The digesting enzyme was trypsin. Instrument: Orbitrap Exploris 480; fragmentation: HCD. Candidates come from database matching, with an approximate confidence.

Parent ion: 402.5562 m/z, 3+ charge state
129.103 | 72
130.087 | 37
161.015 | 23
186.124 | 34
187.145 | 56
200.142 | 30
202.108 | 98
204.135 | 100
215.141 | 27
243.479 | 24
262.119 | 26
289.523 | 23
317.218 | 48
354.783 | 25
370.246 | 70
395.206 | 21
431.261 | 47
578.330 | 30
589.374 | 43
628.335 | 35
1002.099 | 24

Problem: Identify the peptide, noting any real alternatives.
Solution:
1) KQIEEFNIGK (firm)

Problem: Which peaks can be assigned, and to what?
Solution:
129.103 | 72 y1-H2O
130.087 | 37 y1-NH3
161.015 | 23 unknown
186.124 | 34 y2-H2O
187.145 | 56 unknown
200.142 | 30 unknown
202.108 | 98 unknown
204.135 | 100 y2
215.141 | 27 unknown
243.479 | 24 unknown
262.119 | 26 FN internal
289.523 | 23 unknown
317.218 | 48 y3
354.783 | 25 unknown
370.246 | 70 b3
395.206 | 21 unknown
431.261 | 47 y4
578.330 | 30 y5
589.374 | 43 unknown
628.335 | 35 b5
1002.099 | 24 unknown

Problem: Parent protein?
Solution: Small ribosomal subunit protein uS9m (MRPS9, P82933), residues 76 to 85.

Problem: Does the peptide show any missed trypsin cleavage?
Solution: The sequence shows 1: after K1.

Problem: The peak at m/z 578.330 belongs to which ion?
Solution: The peak at m/z 578.330 is the ion y5, which here means the last 5 residues (FNIGK), charge 1+.